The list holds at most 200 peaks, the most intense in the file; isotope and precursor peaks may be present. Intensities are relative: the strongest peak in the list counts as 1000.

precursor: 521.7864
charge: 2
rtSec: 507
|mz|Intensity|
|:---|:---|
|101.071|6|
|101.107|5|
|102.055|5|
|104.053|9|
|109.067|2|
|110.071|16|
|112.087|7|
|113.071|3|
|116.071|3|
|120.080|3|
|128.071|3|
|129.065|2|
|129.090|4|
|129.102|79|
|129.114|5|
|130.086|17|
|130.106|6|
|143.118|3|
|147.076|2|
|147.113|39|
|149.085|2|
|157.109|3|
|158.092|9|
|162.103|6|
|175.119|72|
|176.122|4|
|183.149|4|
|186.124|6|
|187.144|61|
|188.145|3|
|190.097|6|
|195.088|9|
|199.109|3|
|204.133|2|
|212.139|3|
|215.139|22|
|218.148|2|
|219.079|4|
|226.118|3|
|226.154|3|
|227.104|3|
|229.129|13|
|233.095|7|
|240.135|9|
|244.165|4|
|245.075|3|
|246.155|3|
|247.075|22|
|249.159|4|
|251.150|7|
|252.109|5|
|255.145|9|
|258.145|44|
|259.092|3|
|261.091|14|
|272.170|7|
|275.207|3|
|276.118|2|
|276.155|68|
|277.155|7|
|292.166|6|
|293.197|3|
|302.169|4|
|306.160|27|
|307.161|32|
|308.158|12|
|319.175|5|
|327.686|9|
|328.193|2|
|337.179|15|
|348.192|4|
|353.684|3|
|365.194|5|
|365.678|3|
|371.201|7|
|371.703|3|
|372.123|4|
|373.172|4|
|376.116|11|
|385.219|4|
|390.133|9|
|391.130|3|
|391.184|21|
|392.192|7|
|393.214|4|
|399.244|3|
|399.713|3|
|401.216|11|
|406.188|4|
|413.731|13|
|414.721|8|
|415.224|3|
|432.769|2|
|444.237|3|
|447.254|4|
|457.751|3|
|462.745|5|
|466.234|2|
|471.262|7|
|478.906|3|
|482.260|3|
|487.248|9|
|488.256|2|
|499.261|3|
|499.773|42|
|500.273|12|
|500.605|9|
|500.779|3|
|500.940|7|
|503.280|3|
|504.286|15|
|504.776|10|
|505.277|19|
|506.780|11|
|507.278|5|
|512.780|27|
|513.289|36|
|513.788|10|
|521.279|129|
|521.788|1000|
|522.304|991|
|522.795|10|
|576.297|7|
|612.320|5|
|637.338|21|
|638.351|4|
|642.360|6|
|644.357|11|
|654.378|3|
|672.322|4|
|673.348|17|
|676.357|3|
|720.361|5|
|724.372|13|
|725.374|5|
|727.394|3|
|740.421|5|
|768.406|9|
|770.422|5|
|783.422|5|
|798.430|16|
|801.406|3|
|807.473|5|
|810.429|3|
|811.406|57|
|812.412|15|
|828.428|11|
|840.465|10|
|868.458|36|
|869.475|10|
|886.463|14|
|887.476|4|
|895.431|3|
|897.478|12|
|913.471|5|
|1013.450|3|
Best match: TLSSPRPER
Reliability: 99%
Other contenders: none found
Mods: none | Chemical formula: C43H75N15O15 | Monoisotopic mass: 1041.5567 Da | Bonds covered: 6 of 8 | Source protein: Oxidoreductase domain protein (Amuc_2166, B2UPU5) | Location: 225-233 | Organism: Akkermansia muciniphila | Precursor neutral mass: 1041.558 Da | Order not shown by the fragments: P5-R6, P7-E8
Marked peaks: 175.119 (y1); 401.216 (y3); 654.378 (y5); 327.686 (y5²⁺); 371.201 (y6²⁺); 828.428 (y7); 414.721 (y7²⁺); 471.262 (y8²⁺); 215.139 (b2); 302.169 (b3); 642.360 (b6); 868.458 (b8); 157.109 (y1-H2O); 158.092 (y1-NH3); 637.338 (y5-NH3); 319.175 (y5-NH3²⁺); 724.372 (y6-NH3); 810.429 (y7-H2O); 811.406 (y7-NH3); 462.745 (y8-NH3²⁺); 187.144 (a2); 512.780 (precursor-H2O²⁺); 521.788 (precursor²⁺); 102.055 (Imm-E); 112.087 (Imm-R-NH3); 129.114 (Imm-R); 176.122 (y1 13C); 188.145 (a2 13C); 371.703 (y6²⁺ 13C); 415.224 (y7²⁺ 13C); 725.374 (y6-NH3 13C); 812.412 (y7-NH3 13C)

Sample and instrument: Derived from Akkermansia muciniphila ATCC BAA-835. Peptides were produced with trypsin as the protease. Mass spectrometer Orbitrap Exploris 480, fragmentation HCD.